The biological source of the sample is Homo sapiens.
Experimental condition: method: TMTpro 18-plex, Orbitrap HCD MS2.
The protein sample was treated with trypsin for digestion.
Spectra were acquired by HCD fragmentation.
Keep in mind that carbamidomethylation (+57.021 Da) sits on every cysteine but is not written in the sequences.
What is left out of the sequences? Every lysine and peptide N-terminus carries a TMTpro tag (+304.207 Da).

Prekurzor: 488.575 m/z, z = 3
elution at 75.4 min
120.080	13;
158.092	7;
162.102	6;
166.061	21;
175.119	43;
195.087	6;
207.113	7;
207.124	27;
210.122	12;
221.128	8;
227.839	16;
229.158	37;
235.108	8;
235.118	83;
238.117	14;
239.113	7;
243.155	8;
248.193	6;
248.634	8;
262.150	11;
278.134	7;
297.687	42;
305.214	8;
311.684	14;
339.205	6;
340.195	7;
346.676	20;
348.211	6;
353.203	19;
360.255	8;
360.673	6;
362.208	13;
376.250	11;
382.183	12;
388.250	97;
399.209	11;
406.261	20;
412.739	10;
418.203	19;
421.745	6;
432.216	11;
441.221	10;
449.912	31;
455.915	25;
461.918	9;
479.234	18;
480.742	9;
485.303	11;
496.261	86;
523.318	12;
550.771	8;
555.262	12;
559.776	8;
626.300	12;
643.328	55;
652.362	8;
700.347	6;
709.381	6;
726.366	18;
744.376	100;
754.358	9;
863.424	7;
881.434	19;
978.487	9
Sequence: T[+79.9663]PHTFPHSR (near certain)
PTMs: phosphorylation on T1
Cleavages seen: 8 of 8
Observed mass: 1462.703 Da
Assignments: 120.080 [F immonium] | 158.092 [y1-NH3] | 175.119 [y1] | 207.124 [int PH-CO] | 235.118 [int PH] | 239.113 [int HT] | 248.634 [y4²⁺] | 262.150 [y2] | 305.214 [intact tag] | 311.684 [b3-H3PO4²⁺] | 360.673 [b3²⁺] | 362.208 [b4-H3PO4²⁺] | 382.183 [y3-NH3] | 399.209 [y3] | 432.216 [y7-H2O²⁺] | 441.221 [y7²⁺] | 455.915 [p-H3PO4³⁺] | 479.234 [y4-NH3] | 480.742 [y8-H2O²⁺] | 485.303 [b2-H3PO4] | 496.261 [y4] | 626.300 [y5-NH3] | 643.328 [y5] | 726.366 [y6-H2O] | 744.376 [y6] | 863.424 [y7-H2O] | 881.434 [y7] | 978.487 [y8]
Another precursor seems to contribute: AFEGQAHGADR (3+), giving 418.203 [y4] | 523.318 [b2] | 555.262 [y5] | 652.362 [b3] | 709.381 [b4] | 754.358 [y7]